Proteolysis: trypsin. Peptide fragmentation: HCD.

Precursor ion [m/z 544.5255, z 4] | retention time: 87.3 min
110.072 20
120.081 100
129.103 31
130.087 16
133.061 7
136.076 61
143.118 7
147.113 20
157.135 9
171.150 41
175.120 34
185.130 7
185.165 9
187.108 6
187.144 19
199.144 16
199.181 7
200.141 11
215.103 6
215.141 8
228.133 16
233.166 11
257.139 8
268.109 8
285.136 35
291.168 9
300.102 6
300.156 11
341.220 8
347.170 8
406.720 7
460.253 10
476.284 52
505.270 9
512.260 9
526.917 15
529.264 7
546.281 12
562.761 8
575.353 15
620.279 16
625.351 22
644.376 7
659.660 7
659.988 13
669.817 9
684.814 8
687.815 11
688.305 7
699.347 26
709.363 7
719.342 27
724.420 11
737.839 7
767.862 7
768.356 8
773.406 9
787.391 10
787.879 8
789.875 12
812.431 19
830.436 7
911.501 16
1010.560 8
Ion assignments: 175.12 y1 | 476.28 y4 | 575.35 y5 | 789.88 y13++ | 199.14 b2 | 171.15 a2 | 300.16 int DAL | 120.08 imm F | 136.08 imm Y
Interpretation: VVDALVPLAEMFNYVSTLR, carrying a calcium ion in place of two protons (+37.947 Da) at an undetermined site - 0.40
Precursor neutral mass: 2174.073 Da